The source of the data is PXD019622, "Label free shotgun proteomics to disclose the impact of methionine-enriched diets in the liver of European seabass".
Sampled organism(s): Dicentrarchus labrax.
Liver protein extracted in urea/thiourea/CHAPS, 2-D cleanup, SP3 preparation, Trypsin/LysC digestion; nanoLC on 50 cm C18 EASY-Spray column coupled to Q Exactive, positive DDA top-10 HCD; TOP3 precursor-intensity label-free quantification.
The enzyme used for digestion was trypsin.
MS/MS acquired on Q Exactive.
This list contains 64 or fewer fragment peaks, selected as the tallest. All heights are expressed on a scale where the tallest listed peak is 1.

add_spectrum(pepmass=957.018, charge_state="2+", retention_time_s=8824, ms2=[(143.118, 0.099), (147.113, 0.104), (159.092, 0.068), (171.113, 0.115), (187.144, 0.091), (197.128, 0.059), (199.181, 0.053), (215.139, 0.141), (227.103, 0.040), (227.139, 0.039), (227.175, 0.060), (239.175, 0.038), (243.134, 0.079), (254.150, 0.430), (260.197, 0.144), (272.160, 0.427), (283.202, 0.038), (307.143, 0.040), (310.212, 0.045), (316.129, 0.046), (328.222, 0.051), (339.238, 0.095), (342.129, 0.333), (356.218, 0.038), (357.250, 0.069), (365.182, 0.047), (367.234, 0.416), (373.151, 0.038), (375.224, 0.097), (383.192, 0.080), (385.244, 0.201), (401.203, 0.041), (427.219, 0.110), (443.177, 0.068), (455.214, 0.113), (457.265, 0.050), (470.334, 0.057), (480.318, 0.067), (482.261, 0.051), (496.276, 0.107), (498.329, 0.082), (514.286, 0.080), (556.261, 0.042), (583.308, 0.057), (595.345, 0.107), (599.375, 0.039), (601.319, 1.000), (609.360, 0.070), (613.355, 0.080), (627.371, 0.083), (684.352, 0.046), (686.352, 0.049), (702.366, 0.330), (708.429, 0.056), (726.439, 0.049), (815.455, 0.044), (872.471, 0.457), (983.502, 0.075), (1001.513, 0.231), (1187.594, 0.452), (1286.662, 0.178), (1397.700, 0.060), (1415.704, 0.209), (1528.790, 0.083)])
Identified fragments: {"147.113": "y(1)", "260.197": "y(2)", "375.224": "y(3)", "601.319": "y(5)", "702.366": "y(6)", "815.455": "y(7)", "872.471": "y(8)", "1001.513": "y(9)", "1187.594": "y(10)", "1286.662": "y(11)", "1415.704": "y(12)", "1528.790": "y(13)", "171.113": "b(2)", "272.160": "b(3)", "385.244": "b(4)", "498.329": "b(5)", "627.371": "b(6)", "726.439": "b(7)", "583.308": "y(5)-18", "684.352": "y(6)-18", "983.502": "y(9)-18", "1397.700": "y(12)-18", "254.150": "b(3)-18", "367.234": "b(4)-18", "480.318": "b(5)-18", "609.360": "b(6)-18", "708.429": "b(7)-18", "143.118": "a(2)", "357.250": "a(4)", "470.334": "a(5)", "599.375": "a(6)", "187.144": "int(LT-28)", "197.128": "int(LT-18)", "199.181": "int(LI-28)", "215.139": "int(LT)", "227.103": "int(PE)", "227.175": "int(LI)", "243.134": "int(IE)", "310.212": "int(LTL-18)", "316.129": "int(WE)", "328.222": "int(LTL)", "342.129": "int(PED)", "356.218": "int(LIE)", "373.151": "int(WEG)", "401.203": "int(EGLT)", "443.177": "int(TPED)", "455.214": "int(PEDI)", "457.265": "int(TLIE)", "159.092": "W immonium"}
Proposed sequence: GLTLIEVWEGLTPEDIK - 0.99
Calculated monoisotopic mass: 1912.0193 Da
Backbone bonds with an ion: 14 of 16
Precursor neutral mass: 1912.021 Da